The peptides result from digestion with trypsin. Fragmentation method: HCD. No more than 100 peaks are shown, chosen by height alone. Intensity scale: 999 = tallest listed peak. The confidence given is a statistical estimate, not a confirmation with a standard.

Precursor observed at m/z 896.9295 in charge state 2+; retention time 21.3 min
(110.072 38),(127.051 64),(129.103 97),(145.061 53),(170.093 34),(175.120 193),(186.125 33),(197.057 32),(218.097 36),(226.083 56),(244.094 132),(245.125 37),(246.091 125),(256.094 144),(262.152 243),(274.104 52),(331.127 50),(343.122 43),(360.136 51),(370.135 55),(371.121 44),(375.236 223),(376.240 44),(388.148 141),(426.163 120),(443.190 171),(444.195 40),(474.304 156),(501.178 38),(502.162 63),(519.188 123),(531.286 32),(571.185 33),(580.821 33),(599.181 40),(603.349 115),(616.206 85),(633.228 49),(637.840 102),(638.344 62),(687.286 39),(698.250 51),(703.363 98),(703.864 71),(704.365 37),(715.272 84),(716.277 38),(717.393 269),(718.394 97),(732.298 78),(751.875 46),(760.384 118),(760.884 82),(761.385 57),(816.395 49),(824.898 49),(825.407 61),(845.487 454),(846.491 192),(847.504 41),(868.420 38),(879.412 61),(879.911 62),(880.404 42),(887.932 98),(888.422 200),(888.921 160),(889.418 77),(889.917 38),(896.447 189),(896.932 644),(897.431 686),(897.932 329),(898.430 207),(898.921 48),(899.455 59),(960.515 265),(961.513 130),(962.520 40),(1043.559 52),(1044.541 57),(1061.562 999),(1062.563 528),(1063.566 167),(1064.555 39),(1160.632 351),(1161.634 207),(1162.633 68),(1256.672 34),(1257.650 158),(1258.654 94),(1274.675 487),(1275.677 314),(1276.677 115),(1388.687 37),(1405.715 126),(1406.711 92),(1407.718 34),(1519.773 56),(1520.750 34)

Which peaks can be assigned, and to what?
175.120 y1+
262.152 y2+
375.236 y3+
474.304 y4+
603.349 y5+
717.393 y6+
845.487 y7+
960.515 y8+
1061.562 y9+
531.286 y9++
1160.632 y10+
580.821 y10++
1274.675 y11+
637.840 y11++
1405.715 y12+
703.363 y12++
760.384 y13++
824.898 y14++
868.420 y15++
145.061 b2+
274.104 b3+
388.148 b4+
519.188 b5+
633.228 b6+
732.298 b7+
245.125 y2-NH3+
1043.559 y9-H2O+
1044.541 y9-NH3+
1256.672 y11-H2O+
1257.650 y11-NH3+
1388.687 y12-NH3+
751.875 y13-NH3++
816.395 y14-NH3++
127.051 b2-H2O+
256.094 b3-H2O+
370.135 b4-H2O+
371.121 b4-NH3+
501.178 b5-H2O+
502.162 b5-NH3+
616.206 b6-NH3+
715.272 b7-NH3+
887.932 precursor-H2O++
888.422 precursor-NH3++
896.932 precursor++
218.097 int(NM-CO)
226.083 int(EN-H2O)
244.094 int(EN)
246.091 int(NM)
331.127 int(SEN)
360.136 int(NMN)
376.240 y3+ isotope
638.344 y11++ isotope
703.864 y12++ isotope
704.365 y12++ 2nd isotope
716.277 b7-NH3+ isotope
718.394 y6+ isotope
760.884 y13++ isotope
761.385 y13++ 2nd isotope
825.407 y14++ isotope
846.491 y7+ isotope
888.921 precursor-NH3++ isotope
889.418 precursor-NH3++ 2nd isotope
889.917 precursor-NH3++ 3rd isotope
897.431 precursor++ isotope
897.932 precursor++ 2nd isotope
898.430 precursor++ 3rd isotope
961.513 y8+ isotope
962.520 y8+ 2nd isotope
1062.563 y9+ isotope
1063.566 y9+ 2nd isotope
1161.634 y10+ isotope
1162.633 y10+ 2nd isotope
1258.654 y11-NH3+ isotope
1275.677 y11+ isotope
1276.677 y11+ 2nd isotope
1406.711 y12+ isotope
1407.718 y12+ 2nd isotope

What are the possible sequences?
GSENMNVTDKNEVISR [near certain, 99%]

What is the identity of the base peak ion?
The ion at m/z 1061.562 is y9+, corresponding to the last 9 residues (TDKNEVISR), charge 1+.